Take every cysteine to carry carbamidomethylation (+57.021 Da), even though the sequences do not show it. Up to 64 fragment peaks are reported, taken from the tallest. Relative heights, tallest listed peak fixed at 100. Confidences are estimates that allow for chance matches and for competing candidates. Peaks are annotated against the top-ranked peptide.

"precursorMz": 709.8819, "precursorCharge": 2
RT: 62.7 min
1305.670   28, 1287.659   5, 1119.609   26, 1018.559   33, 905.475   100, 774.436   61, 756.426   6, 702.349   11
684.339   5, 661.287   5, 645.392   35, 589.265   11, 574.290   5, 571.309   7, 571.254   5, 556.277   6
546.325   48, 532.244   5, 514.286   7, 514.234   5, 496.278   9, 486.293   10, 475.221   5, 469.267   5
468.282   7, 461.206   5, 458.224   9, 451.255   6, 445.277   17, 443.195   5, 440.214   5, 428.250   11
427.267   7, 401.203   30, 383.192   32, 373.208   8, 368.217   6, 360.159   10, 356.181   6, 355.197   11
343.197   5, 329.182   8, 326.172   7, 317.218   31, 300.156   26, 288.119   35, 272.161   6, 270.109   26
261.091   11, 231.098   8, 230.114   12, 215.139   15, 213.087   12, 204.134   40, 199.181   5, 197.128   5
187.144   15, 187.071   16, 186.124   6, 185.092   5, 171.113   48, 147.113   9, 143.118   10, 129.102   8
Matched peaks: 147.11 -> y1 +K, 204.13 -> y2 +G, 317.22 -> y3 +I, 445.28 -> y4 +Q, 546.33 -> y5 +T, 645.39 -> y6 +V, 774.44 -> y7 +E, 905.48 -> y8 +M, 1018.56 -> y9 +L, 1119.61 -> y10 +T, 1305.67 -> y12 +GE, 171.11 -> b2 +IG, 300.16 -> b3 +E, 401.20 -> b4 +T, 514.29 -> b5 +L, 129.10 -> y1-H2O, 186.12 -> y2-H2O, 427.27 -> y4-H2O, 428.25 -> y4-NH3, 756.43 -> y7-H2O, 1287.66 -> y12-H2O, 383.19 -> b4-H2O, 496.28 -> b5-H2O, 143.12 -> a2, 272.16 -> a3, 373.21 -> a4, 486.29 -> a5, 187.07 -> int(GE), 187.14 -> int(TL-CO), 197.13 -> int(TL-H2O), 213.09 -> int(ET-H2O), 215.14 -> int(TL), 230.11 -> int(TQ), 231.10 -> int(ET), 261.09 -> int(ME), 270.11 -> int(GET-H2O), 288.12 -> int(GET), 329.18 -> int(VTQ), 343.20 -> int(TQI), 360.16 -> int(MEV), 458.22 -> int(EVTQ), 461.21 -> int(MEVT), 475.22 -> int(ETLM)
Call: IGETLMEVTQIGK - 99%
PTMs: none | Calculated monoisotopic mass: 1417.7487 Da | Explained intensity: 87% | Bond coverage: 12 of 12 | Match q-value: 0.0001 | Protein match: MOSC domain-containing protein (GQ588_12040, A0A857DLN1) | Protein positions: 90-102 | Organism: Dehalobacter restrictus | Precursor neutral mass: 1417.749 Da

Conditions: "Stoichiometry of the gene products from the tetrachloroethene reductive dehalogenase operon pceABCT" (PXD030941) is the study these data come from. The biological source of the sample is Dehalobacter restrictus. Digestion: trypsin. The spectra come from Orbitrap Exploris 480, and fragmentation was by HCD.